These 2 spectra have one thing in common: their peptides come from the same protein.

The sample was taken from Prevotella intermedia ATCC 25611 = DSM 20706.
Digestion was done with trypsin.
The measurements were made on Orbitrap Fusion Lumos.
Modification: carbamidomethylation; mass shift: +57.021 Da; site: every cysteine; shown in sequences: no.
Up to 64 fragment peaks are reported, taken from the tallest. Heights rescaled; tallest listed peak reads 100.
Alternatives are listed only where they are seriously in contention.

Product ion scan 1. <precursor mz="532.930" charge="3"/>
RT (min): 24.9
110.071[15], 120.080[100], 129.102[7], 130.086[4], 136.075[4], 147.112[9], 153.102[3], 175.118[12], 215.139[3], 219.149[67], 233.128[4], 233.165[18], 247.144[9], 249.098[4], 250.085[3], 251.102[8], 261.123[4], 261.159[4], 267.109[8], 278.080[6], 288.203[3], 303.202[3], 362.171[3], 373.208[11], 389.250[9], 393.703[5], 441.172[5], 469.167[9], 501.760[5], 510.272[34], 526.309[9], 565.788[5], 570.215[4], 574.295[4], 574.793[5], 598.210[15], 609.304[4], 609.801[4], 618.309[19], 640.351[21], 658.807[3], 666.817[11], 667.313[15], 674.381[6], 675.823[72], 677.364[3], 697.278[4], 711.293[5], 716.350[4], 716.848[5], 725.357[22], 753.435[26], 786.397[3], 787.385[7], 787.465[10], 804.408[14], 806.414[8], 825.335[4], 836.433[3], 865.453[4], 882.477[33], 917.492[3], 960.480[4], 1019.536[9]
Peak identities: 175.12 -> y1 +R, 288.20 -> y2 +L, 389.25 -> y3 +T, 526.31 -> y4 +H, 640.35 -> y5 +N, 753.44 -> y6 +I, 882.48 -> y7 +E, 1019.54 -> y8 +H, 510.27 -> y8++, 574.79 -> y9++ +E, 618.31 -> y10++ +S, 675.82 -> y11++ +D, 725.36 -> y12++ +V, 247.14 -> b2 +FV, 362.17 -> b3 +D, 865.45 -> y7-NH3, 501.76 -> y8-NH3++, 565.79 -> y9-H2O++, 609.30 -> y10-H2O++, 609.80 -> y10-NH3++, 666.82 -> y11-H2O++, 667.31 -> y11-NH3++, 716.35 -> y12-H2O++, 716.85 -> y12-NH3++, 219.15 -> a2, 215.14 -> int. TL, 249.10 -> int. EH-H2O, 267.11 -> int. EH, 469.17 -> int. DSEH, 110.07 -> imm. H, 120.08 -> imm. F
Proposed sequence: FVDSEHEINHTLR - secure

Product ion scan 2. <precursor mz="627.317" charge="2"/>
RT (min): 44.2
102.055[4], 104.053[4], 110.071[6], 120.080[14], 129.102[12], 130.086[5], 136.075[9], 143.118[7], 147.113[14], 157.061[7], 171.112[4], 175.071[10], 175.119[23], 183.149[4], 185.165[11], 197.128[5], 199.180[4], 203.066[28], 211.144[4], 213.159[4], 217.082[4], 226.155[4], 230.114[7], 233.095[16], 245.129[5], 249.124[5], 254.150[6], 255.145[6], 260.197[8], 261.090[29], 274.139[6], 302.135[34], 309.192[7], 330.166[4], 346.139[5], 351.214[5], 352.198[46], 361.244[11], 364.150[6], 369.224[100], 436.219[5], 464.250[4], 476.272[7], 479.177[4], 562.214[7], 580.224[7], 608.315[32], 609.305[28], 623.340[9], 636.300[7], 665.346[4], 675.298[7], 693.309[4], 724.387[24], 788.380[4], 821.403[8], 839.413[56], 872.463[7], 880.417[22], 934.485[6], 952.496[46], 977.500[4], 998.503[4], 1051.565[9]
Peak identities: 147.11 -> y1 +K, 260.20 -> y2 +I, 361.24 -> y3 +T, 476.27 -> y4 +D, 623.34 -> y5 +F, 724.39 -> y6 +T, 839.41 -> y7 +D, 952.50 -> y8 +L, 1051.57 -> y9 +V, 203.07 -> b2 +SD, 302.14 -> b3 +V, 129.10 -> y1-H2O, 130.09 -> y1-NH3, 821.40 -> y7-H2O, 934.49 -> y8-H2O, 175.07 -> a2, 274.14 -> a3, 330.17 -> int. LDT, 346.14 -> int. DTF-H2O, 364.15 -> int. DTF, 479.18 -> int. DTFD, 120.08 -> imm. F
Proposed sequence: SDVLDTFDTIK - secure

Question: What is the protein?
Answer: Adenylosuccinate synthetase (purA, A0A2G8ICI1).

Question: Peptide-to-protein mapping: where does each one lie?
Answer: FVDSEHEINHTLR (203-215), SDVLDTFDTIK (334-344).

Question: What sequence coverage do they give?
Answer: The coverage comes to 24 of 425 residues, or 6%.